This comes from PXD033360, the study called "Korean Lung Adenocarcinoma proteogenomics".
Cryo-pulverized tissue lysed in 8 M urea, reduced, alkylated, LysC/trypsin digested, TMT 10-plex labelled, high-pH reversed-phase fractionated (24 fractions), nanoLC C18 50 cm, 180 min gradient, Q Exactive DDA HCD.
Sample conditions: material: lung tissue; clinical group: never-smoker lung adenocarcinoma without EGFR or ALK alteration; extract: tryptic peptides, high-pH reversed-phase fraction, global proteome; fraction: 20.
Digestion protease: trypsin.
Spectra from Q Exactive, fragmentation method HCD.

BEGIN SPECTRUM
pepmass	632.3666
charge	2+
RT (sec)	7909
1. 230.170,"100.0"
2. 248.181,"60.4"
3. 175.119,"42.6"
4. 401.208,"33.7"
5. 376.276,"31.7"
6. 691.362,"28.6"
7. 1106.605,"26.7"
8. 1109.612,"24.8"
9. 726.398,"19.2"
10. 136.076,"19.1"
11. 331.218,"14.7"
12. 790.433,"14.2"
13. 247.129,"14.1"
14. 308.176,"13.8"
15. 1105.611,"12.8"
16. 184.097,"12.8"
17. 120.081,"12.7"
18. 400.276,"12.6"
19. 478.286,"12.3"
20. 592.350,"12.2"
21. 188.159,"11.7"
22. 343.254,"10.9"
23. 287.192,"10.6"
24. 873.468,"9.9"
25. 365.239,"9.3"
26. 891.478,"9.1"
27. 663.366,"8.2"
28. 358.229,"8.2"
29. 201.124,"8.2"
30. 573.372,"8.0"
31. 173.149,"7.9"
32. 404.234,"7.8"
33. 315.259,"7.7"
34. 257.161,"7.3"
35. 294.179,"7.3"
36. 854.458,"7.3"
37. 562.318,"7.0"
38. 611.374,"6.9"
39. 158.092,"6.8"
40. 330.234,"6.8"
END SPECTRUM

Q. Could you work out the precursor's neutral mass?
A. (m/z − 1.00728) × 2 = 1262.719 Da.

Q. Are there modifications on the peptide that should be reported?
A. Yes, namely a TMT 6/10/11-plex tag on the N-terminus.

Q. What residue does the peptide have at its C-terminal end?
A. It is arginine (R).

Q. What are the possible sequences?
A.
  [+229.1629]-GAFGEVTVVR, confident, 99%

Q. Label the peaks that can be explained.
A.
| m/z | ion |
|---|---|
| 120.081 | immonium F |
| 158.092 | y1-NH3 |
| 175.119 | y1 |
| 230.170 | tag ion |
| 257.161 | y2-NH3 |
| 287.192 | b1 |
| 330.234 | a2 |
| 358.229 | b2 |
| 562.318 | b4 |
| 573.372 | y5 |
| 663.366 | a5 |
| 691.362 | b5 |
| 790.433 | b6 |
| 873.468 | b7-H2O |
| 891.478 | b7 |